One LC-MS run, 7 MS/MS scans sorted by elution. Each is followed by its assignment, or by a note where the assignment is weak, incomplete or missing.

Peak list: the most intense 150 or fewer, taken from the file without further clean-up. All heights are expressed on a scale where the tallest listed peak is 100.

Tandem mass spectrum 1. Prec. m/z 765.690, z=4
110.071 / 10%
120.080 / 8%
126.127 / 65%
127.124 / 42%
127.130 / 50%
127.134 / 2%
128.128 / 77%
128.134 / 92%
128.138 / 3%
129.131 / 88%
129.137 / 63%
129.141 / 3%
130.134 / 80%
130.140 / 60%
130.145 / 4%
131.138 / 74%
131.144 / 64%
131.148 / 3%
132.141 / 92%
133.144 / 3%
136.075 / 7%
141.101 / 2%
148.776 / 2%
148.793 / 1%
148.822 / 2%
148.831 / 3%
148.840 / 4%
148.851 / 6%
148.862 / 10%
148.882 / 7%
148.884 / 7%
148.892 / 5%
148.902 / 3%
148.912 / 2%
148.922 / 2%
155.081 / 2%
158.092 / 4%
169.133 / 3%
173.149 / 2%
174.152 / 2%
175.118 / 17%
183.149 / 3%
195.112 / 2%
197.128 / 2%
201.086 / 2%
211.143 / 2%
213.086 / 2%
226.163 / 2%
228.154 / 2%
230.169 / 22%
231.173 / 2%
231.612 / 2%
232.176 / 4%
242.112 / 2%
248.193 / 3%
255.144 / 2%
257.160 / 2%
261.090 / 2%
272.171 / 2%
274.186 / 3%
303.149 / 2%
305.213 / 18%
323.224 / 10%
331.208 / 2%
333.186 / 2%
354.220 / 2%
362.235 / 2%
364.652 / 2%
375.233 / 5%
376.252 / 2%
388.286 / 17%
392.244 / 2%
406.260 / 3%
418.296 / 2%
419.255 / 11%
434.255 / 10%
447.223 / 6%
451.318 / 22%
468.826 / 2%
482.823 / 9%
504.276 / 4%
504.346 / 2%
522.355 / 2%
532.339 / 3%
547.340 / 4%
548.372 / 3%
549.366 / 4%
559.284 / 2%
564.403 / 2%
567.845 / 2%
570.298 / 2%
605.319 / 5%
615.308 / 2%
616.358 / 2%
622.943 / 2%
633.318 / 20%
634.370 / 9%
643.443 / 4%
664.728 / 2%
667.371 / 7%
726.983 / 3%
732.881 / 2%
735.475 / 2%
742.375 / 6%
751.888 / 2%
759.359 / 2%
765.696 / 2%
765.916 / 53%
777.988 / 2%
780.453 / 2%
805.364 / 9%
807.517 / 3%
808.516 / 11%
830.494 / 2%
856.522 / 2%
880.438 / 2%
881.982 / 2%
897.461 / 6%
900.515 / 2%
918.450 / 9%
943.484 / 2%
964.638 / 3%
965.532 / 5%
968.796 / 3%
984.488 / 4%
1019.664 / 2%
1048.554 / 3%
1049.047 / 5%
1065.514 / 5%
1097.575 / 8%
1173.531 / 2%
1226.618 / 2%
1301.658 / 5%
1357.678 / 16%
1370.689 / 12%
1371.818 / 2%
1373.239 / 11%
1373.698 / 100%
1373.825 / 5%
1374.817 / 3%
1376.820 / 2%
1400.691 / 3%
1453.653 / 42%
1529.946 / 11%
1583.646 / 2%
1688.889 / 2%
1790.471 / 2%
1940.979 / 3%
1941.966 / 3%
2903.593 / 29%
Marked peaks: {"175.118": "y1 +R", "274.186": "y2 +V", "375.233": "y3 +T", "504.276": "y4 +E", "633.318": "y5 +E", "805.364": "y7 +GD", "918.450": "y8 +L", "1065.514": "y9 +F", "1453.653": "y12 +P(ox)M(ox)Q", "943.484": "y13^2 +K(tmtpro)", "1048.554": "y15^2 +PI", "419.255": "b1 +(tmtpro)-N", "532.339": "b2 +L", "964.638": "b3 +K(tmtpro)", "482.823": "b3^2", "158.092": "y1-NH3", "257.160": "y2-NH3", "615.308": "y5-H2O", "504.346": "a2", "643.443": "internal LK(tmtpro)P", "120.080": "imm. F", "305.213": "tag ion", "126.127": "tag reporter", "127.124": "tag reporter", "127.130": "tag reporter", "127.134": "tag reporter", "128.128": "tag reporter", "128.134": "tag reporter", "128.138": "tag reporter", "129.131": "tag reporter", "129.137": "tag reporter", "129.141": "tag reporter", "130.134": "tag reporter", "130.140": "tag reporter", "130.145": "tag reporter", "131.138": "tag reporter", "131.144": "tag reporter", "131.148": "tag reporter", "132.141": "tag reporter", "133.144": "tag reporter", "1049.047": "y15^2 isotope"}
Leading candidate: (tmtpro)-NLK(tmtpro)PIK(tmtpro)P(ox)M(ox)QFLGDEETVR
P(correct): 70%

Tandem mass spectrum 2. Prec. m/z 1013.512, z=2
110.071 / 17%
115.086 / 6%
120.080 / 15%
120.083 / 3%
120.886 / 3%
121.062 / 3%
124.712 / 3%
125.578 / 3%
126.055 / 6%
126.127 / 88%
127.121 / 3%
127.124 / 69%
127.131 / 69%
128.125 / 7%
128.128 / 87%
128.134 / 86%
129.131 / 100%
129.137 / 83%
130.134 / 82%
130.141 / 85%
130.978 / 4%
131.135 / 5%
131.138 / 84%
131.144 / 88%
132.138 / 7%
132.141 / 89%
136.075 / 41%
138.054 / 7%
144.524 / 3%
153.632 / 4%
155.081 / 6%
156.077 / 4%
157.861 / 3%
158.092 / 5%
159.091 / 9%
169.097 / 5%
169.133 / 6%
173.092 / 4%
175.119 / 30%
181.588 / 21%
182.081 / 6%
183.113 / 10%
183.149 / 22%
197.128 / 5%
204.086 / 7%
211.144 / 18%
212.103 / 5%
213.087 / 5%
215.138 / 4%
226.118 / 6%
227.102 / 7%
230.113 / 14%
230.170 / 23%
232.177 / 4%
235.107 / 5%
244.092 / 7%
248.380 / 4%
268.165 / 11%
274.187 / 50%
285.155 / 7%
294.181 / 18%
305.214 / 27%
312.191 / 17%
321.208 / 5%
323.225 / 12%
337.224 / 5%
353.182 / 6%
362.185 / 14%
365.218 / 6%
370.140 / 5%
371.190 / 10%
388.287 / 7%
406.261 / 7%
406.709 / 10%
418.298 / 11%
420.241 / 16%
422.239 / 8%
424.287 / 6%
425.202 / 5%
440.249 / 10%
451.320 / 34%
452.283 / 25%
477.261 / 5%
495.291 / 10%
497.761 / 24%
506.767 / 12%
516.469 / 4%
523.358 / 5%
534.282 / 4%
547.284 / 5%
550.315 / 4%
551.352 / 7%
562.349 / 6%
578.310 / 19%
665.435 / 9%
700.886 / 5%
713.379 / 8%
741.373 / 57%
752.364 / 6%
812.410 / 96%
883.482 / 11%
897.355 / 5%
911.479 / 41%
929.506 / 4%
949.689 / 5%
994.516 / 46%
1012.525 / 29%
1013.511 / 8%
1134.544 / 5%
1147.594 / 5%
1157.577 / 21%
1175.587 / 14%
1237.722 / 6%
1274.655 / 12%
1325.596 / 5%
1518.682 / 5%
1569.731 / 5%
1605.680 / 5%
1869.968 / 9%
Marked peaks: {"182.081": "y1 +Y", "370.140": "y3 +GM", "752.364": "y7", "420.241": "b1 +(tmtpro)-D", "477.261": "b2 +G", "578.310": "b3 +T", "741.373": "b4 +Y", "812.410": "b5 +A", "911.479": "b6 +V", "1175.587": "b8 +TY", "1274.655": "b9 +V", "994.516": "b7-H2O", "1157.577": "b8-H2O", "550.315": "a3", "713.379": "a4", "883.482": "a6", "1147.594": "a8", "1013.511": "precursor^2", "212.103": "internal TAG-H2O", "230.113": "internal TAG", "294.181": "internal PLT-H2O", "312.191": "internal PLT", "440.249": "internal PLTAG", "136.075": "imm. Y", "305.214": "tag ion", "126.127": "tag reporter", "127.121": "tag reporter", "127.124": "tag reporter", "127.131": "tag reporter", "128.125": "tag reporter", "128.128": "tag reporter", "128.134": "tag reporter", "129.131": "tag reporter", "129.137": "tag reporter", "130.134": "tag reporter", "130.141": "tag reporter", "131.135": "tag reporter", "131.138": "tag reporter", "131.144": "tag reporter", "132.138": "tag reporter", "132.141": "tag reporter"}
Leading candidate: (tmtpro)-DGTYAVTYVPLTAGMY
P(correct): 99%
From protein: Filamin-B (Flnb, Q80X90)
Species: Mus musculus
Specificity: one end was not made by the enzyme

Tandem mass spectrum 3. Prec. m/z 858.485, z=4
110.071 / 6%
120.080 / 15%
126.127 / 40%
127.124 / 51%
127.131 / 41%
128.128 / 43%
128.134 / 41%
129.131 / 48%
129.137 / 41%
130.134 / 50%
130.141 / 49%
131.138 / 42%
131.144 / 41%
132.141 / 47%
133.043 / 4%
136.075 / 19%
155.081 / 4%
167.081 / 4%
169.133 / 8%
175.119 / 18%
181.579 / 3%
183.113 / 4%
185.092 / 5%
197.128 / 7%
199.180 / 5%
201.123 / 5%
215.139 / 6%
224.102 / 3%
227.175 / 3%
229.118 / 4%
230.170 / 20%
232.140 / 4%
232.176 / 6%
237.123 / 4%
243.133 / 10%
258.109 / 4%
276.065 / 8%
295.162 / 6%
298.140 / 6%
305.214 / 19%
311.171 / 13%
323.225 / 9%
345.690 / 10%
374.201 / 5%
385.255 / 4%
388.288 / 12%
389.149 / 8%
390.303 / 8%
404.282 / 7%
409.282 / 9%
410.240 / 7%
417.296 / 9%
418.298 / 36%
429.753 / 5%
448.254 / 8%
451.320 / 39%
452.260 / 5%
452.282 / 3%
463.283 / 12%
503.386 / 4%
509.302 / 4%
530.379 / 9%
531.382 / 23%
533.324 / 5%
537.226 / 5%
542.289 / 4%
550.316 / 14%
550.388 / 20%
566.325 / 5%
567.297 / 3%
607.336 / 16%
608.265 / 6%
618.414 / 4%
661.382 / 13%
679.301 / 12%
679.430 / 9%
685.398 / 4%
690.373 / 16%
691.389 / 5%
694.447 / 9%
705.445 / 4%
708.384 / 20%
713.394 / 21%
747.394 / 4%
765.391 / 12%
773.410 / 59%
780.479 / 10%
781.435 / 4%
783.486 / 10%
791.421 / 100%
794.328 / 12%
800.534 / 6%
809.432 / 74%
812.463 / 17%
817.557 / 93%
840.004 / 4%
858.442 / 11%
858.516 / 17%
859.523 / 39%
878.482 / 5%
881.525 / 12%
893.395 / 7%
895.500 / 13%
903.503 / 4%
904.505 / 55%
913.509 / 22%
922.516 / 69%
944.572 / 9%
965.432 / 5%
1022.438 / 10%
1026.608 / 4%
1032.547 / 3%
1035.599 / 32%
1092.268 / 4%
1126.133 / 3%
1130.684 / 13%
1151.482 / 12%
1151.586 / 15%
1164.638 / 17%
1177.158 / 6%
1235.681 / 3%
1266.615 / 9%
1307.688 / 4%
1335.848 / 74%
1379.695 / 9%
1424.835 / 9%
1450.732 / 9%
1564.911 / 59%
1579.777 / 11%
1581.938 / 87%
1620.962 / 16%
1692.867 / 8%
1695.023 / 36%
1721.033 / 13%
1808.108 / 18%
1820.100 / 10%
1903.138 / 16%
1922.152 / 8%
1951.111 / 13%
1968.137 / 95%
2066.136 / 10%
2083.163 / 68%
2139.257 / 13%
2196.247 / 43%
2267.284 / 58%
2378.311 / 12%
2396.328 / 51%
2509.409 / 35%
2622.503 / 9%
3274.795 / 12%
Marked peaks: {"175.119": "y1 +R", "385.255": "y3 +PL", "817.557": "y4 +K(tmtpro)", "409.282": "y4^2", "1130.684": "y7 +PTD", "1581.938": "y11", "1695.023": "y12 +L", "1808.108": "y13 +I", "1968.137": "y14 +C(cam)", "2083.163": "y15 +D", "2196.247": "y16 +L", "2267.284": "y17 +A", "2396.328": "y18 +E", "2509.409": "y19 +L", "2622.503": "y20 +L", "463.283": "b2 +(tmtpro)-SA", "550.316": "b3 +S", "607.336": "b4 +G", "708.384": "b5 +T", "809.432": "b6 +T", "922.516": "b7 +L", "1035.599": "b8 +L", "1164.638": "b9 +E", "1235.681": "b10 +A", "1307.688": "b22^2", "800.534": "y4-NH3", "1564.911": "y11-NH3", "1951.111": "y14-NH3", "2066.136": "y15-NH3", "2378.311": "y18-H2O", "690.373": "b5-H2O", "791.421": "b6-H2O", "904.505": "b7-H2O", "781.435": "a6", "197.128": "internal TL-H2O", "199.180": "internal LL-CO", "201.123": "internal LD-CO", "215.139": "internal TL", "227.175": "internal LL", "229.118": "internal LD", "243.133": "internal LE", "276.065": "internal DC(cam)", "389.149": "internal LDC(cam)", "452.260": "internal PPTR", "133.043": "imm. C(cam)", "305.214": "tag ion", "126.127": "tag reporter", "127.124": "tag reporter", "127.131": "tag reporter", "128.128": "tag reporter", "128.134": "tag reporter", "129.131": "tag reporter", "129.137": "tag reporter", "130.134": "tag reporter", "130.141": "tag reporter", "131.138": "tag reporter", "131.144": "tag reporter", "132.141": "tag reporter"}
Leading candidate: (tmtpro)-SASGTTLLEALDC(cam)ILPPTRPTDK(tmtpro)PLR
P(correct): 99%
From protein: Elongation factor 1-alpha 1 (Eef1a1, P10126)
Species: Mus musculus
Specificity: one end was not made by the enzyme

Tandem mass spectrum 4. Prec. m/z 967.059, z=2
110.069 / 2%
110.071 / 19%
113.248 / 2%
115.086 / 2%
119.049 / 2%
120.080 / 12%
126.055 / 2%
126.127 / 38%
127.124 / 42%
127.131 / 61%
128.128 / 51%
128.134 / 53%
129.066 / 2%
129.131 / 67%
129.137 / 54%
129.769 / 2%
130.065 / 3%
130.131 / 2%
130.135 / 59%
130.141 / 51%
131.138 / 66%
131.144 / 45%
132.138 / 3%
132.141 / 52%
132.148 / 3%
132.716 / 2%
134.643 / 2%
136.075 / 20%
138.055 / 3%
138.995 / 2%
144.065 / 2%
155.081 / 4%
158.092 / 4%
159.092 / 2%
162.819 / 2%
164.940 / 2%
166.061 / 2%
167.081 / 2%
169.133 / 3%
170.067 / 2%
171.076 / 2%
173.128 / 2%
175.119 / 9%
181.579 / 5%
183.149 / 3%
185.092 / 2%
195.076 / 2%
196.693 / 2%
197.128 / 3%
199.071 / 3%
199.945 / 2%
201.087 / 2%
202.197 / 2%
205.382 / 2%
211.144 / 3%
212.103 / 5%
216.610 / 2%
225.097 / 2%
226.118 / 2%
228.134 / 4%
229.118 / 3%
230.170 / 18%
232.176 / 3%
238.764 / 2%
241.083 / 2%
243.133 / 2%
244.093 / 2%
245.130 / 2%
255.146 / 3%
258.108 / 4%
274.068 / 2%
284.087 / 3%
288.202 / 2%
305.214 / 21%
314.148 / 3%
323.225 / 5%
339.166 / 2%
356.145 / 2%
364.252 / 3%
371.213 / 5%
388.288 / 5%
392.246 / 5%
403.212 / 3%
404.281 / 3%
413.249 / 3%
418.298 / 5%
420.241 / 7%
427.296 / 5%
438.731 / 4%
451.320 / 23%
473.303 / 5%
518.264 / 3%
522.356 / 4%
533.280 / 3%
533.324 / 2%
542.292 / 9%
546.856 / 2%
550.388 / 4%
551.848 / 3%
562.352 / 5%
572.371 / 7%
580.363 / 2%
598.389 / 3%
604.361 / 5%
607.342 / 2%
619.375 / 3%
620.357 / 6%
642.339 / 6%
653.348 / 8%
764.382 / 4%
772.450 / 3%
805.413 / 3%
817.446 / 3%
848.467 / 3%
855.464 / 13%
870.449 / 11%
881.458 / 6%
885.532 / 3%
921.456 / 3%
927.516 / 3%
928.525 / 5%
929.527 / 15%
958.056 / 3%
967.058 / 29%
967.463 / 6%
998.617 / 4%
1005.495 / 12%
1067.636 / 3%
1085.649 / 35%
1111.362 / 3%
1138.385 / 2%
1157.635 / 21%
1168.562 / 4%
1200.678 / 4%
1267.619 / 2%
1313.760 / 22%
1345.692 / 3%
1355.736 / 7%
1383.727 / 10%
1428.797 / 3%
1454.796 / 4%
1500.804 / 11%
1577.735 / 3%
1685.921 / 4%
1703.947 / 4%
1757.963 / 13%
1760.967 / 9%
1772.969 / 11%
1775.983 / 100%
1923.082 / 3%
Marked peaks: {"451.320": "y1 +K(tmtpro)", "550.388": "y2 +V", "772.450": "y4 +AE(na)", "885.532": "y5 +I", "998.617": "y6 +I", "1085.649": "y7 +S", "1200.678": "y8 +D", "1313.760": "y9 +L", "1428.797": "y10 +D", "392.246": "b1 +(tmtpro)-S", "620.357": "b3 +LD", "848.467": "b5 +LD", "1383.727": "b10", "1067.636": "y7-H2O", "364.252": "a1", "1355.736": "a10", "958.056": "precursor-H2O^2", "967.058": "precursor^2", "305.214": "tag ion", "126.127": "tag reporter", "127.124": "tag reporter", "127.131": "tag reporter", "128.128": "tag reporter", "128.134": "tag reporter", "129.131": "tag reporter", "129.137": "tag reporter", "130.131": "tag reporter", "130.135": "tag reporter", "130.141": "tag reporter", "131.138": "tag reporter", "131.144": "tag reporter", "132.138": "tag reporter", "132.141": "tag reporter", "132.148": "tag reporter"}
Leading candidate: (tmtpro)-SLDLDSIIAEVK(tmtpro) with a sodium ion in place of a proton (+21.982 Da) (unlocalised)
P(correct): 90%

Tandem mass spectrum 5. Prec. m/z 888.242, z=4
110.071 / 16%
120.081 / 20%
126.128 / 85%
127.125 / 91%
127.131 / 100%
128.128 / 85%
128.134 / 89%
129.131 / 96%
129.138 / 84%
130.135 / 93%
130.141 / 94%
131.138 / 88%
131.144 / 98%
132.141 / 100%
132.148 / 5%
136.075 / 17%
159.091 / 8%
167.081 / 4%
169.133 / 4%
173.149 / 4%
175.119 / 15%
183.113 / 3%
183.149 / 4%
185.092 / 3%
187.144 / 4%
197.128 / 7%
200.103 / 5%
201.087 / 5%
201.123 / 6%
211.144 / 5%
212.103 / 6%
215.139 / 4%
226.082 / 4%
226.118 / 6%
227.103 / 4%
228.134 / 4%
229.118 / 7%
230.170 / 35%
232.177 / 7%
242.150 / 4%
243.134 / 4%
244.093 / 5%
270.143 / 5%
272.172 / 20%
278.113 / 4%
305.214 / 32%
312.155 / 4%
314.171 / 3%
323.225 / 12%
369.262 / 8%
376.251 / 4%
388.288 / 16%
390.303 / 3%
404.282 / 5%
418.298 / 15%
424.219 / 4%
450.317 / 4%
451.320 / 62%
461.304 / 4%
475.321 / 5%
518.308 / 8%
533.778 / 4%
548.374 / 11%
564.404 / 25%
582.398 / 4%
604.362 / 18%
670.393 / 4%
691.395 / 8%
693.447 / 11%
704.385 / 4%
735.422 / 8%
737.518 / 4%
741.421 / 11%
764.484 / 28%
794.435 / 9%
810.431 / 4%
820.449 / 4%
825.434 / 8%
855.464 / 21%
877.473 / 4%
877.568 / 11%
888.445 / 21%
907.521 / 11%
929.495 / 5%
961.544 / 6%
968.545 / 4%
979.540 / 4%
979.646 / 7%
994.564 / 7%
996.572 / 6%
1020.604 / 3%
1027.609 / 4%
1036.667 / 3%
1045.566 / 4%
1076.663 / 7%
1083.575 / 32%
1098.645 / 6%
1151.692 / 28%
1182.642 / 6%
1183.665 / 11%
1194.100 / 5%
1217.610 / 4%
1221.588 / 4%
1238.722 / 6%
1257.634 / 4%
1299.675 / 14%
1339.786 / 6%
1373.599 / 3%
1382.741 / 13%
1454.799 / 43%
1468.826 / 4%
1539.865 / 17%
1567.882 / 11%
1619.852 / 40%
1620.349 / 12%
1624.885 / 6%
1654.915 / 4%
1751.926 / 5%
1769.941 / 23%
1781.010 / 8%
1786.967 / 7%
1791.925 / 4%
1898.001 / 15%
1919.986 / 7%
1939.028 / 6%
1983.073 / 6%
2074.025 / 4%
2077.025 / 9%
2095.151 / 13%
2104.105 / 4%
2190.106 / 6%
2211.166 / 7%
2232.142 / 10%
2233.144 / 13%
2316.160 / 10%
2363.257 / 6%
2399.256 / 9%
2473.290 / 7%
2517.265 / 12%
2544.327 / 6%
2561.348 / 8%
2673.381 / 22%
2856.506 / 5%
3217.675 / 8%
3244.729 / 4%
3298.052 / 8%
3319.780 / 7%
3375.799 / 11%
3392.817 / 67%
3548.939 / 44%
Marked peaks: none made
Leading candidate: unknown

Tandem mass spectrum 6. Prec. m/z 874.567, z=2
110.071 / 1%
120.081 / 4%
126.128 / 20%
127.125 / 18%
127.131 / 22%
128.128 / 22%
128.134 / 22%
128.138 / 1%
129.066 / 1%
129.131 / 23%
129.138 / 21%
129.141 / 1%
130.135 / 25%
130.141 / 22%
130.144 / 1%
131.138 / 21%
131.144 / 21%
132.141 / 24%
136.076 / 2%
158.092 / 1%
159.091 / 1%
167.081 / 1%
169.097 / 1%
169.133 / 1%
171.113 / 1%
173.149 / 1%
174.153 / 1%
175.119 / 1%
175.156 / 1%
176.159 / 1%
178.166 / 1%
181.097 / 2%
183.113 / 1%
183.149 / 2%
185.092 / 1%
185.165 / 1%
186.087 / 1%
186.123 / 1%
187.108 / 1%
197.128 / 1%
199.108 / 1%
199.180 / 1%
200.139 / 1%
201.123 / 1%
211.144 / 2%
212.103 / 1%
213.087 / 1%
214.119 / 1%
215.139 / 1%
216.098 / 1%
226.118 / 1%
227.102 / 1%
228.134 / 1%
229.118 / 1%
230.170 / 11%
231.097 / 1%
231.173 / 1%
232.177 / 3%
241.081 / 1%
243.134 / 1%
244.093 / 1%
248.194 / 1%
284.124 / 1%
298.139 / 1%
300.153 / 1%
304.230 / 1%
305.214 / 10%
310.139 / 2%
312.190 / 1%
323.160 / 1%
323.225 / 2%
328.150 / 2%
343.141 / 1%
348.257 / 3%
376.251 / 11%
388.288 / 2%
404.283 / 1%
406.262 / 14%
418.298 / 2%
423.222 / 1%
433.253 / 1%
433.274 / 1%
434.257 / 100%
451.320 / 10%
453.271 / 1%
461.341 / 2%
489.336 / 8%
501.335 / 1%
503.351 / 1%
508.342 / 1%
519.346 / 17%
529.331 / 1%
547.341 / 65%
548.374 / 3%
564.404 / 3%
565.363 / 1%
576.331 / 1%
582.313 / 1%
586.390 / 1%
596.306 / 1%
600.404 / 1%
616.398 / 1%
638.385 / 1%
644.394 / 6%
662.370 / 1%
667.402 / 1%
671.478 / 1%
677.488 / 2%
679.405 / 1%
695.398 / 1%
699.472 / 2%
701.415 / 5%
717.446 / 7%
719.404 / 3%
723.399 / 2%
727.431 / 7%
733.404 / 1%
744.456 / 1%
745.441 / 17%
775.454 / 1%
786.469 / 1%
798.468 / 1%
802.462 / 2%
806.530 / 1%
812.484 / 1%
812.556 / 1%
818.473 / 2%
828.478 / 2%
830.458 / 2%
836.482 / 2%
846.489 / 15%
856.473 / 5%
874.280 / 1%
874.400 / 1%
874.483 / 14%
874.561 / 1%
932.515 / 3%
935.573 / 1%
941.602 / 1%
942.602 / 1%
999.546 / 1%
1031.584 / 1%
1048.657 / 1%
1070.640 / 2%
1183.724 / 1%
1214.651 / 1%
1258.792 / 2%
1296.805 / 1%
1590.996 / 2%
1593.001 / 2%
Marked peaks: {"451.320": "y1 +K(tmtpro)", "564.404": "y2 +L", "677.488": "y3 +L", "806.530": "y4 +E", "935.573": "y5 +E", "1048.657": "y6 +L", "1258.792": "y8 +PI", "376.251": "b1 +(tmtpro)-A", "489.336": "b2 +L", "586.390": "b3 +P", "699.472": "b4 +I", "812.556": "b5 +L", "941.602": "b6 +E", "1070.640": "b7 +E", "1183.724": "b8 +L", "1296.805": "b9 +L", "348.257": "a1", "461.341": "a2", "671.478": "a4", "305.214": "tag ion", "126.128": "tag reporter", "127.125": "tag reporter", "127.131": "tag reporter", "128.128": "tag reporter", "128.134": "tag reporter", "128.138": "tag reporter", "129.131": "tag reporter", "129.138": "tag reporter", "129.141": "tag reporter", "130.135": "tag reporter", "130.141": "tag reporter", "130.144": "tag reporter", "131.138": "tag reporter", "131.144": "tag reporter", "132.141": "tag reporter", "942.602": "b6 isotope"}
Leading candidate: (tmtpro)-ALPILEELLK(tmtpro) with an M+1 precursor
P(correct): 90%
From protein: Protein O-mannosyl-transferase TMTC3 (Tmtc3, Q8BRH0)
Species: Mus musculus

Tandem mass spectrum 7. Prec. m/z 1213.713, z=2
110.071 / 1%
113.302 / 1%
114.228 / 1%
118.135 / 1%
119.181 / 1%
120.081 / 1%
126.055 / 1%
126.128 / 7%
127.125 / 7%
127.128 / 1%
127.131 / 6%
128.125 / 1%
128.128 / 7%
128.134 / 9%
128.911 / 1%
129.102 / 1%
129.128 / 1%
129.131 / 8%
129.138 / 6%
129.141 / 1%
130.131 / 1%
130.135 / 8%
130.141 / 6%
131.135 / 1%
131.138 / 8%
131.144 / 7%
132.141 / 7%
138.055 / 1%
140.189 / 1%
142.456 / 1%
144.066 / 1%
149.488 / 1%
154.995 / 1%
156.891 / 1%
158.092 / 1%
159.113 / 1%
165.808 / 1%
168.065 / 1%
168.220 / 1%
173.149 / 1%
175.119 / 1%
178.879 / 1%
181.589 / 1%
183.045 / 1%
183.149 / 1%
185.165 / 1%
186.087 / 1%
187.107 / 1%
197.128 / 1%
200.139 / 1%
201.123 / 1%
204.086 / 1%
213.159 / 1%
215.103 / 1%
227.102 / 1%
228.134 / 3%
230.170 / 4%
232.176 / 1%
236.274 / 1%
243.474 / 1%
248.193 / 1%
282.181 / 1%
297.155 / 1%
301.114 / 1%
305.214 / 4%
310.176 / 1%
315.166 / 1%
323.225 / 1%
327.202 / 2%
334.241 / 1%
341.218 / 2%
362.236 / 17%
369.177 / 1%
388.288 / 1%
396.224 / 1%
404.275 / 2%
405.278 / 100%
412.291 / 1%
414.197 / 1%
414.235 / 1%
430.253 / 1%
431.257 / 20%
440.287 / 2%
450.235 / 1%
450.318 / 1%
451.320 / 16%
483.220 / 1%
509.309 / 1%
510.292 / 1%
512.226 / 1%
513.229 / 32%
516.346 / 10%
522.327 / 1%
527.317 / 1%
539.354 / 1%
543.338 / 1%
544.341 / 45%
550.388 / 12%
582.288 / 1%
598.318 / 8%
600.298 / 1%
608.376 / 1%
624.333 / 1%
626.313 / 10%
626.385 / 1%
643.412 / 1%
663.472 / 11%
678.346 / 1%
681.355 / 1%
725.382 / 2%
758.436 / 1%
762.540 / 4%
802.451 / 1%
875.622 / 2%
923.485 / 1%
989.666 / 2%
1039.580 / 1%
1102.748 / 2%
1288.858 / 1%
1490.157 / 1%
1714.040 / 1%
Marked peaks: {"451.320": "y1 +K(tmtpro)", "550.388": "y2 +V", "663.472": "y3 +I", "762.540": "y4 +V", "875.622": "y5 +L", "989.666": "y6 +N", "1102.748": "y7 +L", "1288.858": "y9 +SV", "362.236": "b1 +(tmtpro)-G", "513.229": "b2 +C(triox)", "626.313": "b3 +I", "725.382": "b4 +V", "334.241": "a1", "598.318": "a3", "297.155": "internal NLS-H2O", "301.114": "internal DAN", "315.166": "internal NLS", "327.202": "internal VLN", "341.218": "internal LNL", "414.197": "internal DANL", "414.235": "internal NLSV", "440.287": "internal VLNL", "305.214": "tag ion", "126.128": "tag reporter", "127.125": "tag reporter", "127.128": "tag reporter", "127.131": "tag reporter", "128.125": "tag reporter", "128.128": "tag reporter", "128.134": "tag reporter", "129.128": "tag reporter", "129.131": "tag reporter", "129.138": "tag reporter", "129.141": "tag reporter", "130.131": "tag reporter", "130.135": "tag reporter", "130.141": "tag reporter", "131.135": "tag reporter", "131.138": "tag reporter", "131.144": "tag reporter", "132.141": "tag reporter"}
Leading candidate: (tmtpro)-GC(triox)IVDANLSVLNLVIVK(tmtpro)
P(correct): 90%
From protein: Small ribosomal subunit protein eS6 (Rps6, P62754)
Species: Mus musculus

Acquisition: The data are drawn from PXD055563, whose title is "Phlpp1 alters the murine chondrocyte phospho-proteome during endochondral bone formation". Sample organism: Mus musculus. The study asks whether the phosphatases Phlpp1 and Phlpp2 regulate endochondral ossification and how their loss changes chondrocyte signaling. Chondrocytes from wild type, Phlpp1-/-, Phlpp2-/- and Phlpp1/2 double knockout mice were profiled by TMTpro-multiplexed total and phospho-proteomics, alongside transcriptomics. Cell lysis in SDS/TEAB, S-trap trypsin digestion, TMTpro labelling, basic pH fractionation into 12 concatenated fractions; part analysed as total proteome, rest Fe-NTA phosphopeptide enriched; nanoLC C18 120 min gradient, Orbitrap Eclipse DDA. Sample details: material: chondrocytes; extract: total protein (unenriched); fraction: 06. Cleavage enzyme: trypsin.